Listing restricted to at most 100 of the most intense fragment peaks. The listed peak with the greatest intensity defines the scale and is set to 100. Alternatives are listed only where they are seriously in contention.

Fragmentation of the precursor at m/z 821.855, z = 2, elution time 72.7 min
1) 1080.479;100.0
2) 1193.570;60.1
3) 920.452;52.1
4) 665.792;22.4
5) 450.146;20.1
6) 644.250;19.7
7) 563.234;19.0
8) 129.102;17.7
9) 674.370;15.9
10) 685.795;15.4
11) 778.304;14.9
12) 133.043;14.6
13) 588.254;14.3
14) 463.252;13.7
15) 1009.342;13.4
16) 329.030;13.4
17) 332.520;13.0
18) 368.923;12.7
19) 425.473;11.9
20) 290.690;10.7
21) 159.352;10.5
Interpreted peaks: y4 463.252 | y8 920.452 | y9 +C(cam) 1080.479 | y10 +L 1193.570 | b4 450.146 | b5 +L 563.234 | y1-H2O 129.102 | Imm-C(cam) 133.043
Assignment: TGMC(cam)LC(cam)VPC(cam)TTQSK
ID confidence: high, 90%
Competing matches: -
Calculated mass: 1641.6983 Da
Explained intensity: 61%

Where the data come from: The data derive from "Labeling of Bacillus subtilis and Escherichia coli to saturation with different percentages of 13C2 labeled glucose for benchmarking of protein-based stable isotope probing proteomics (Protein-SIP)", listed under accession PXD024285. The study covers Escherichia coli and Bacillus subtilis subsp. subtilis 6051-HGW. Proteolysis was carried out with trypsin. Measured on Q Exactive Plus (HCD).